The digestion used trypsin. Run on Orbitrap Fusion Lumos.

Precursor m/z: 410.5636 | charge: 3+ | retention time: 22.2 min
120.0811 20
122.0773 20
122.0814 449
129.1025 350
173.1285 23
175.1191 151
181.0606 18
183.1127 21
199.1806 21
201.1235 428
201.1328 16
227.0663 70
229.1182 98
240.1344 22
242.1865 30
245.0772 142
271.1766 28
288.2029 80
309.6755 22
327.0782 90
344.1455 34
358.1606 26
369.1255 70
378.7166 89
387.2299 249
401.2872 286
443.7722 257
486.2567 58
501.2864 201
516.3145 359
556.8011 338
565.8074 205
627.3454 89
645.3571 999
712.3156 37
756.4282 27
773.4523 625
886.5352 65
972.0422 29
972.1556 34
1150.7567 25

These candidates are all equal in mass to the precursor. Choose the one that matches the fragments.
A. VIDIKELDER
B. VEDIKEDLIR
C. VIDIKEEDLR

B

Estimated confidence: 99%
What each peak is: y1 175.1191; a2 201.1235; int. ED-H2O 227.0663; b2 229.1182; int. IK 242.1865; int. ED 245.0772; y2-NH3 271.1766; y2 288.2029; b3 344.1455; int. EDI 358.1606; y6-NH3++ 378.7166; y6++ 387.2299; y3 401.2872; y7++ 443.7722; int. EDIK 486.2567; y8++ 501.2864; y4 516.3145; y9-H2O++ 556.8011; y9++ 565.8074; y5-H2O 627.3454; y5 645.3571; y6-NH3 756.4282; y6 773.4523; y7 886.5352